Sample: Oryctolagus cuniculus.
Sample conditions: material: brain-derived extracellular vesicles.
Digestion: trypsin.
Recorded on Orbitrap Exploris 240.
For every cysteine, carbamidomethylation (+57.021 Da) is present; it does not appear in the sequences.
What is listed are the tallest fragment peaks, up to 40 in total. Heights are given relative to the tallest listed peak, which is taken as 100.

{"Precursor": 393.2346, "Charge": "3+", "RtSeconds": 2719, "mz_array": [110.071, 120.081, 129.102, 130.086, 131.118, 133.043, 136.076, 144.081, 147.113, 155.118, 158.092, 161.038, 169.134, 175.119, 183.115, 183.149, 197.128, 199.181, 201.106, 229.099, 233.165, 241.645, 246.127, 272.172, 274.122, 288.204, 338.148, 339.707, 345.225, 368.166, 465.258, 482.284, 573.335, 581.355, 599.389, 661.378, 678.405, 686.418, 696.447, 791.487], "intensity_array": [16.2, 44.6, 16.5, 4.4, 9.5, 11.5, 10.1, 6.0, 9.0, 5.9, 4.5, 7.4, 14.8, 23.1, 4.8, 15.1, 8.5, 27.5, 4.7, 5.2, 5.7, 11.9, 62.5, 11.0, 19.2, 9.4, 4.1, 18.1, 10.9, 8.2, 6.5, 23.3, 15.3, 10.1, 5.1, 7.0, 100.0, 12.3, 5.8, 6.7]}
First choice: LLCIPVHGIR
Certainty: 99%
PTMs: only the fixed ones
Elemental formula: C53H92N16O12S
Theoretical neutral mass: 1176.6801 Da
Matched intensity: 65%
From protein: Inositol monophosphatase 1 (IMPA1, G1T7L5)
Species: Oryctolagus cuniculus
Stretches of unproven order: L1-C3
Ions assigned:
110.071 immonium H
133.043 immonium C(cam)
158.092 y1-17
169.134 int PV-28
175.119 y1
197.128 int PV
199.181 a2
241.645 y4^2
246.127 int LC-28
274.122 int LC
288.204 y2
339.707 y6^2
345.225 y3
465.258 y4-17
482.284 y4
581.355 y5
661.378 y6-17
678.405 y6
791.487 y7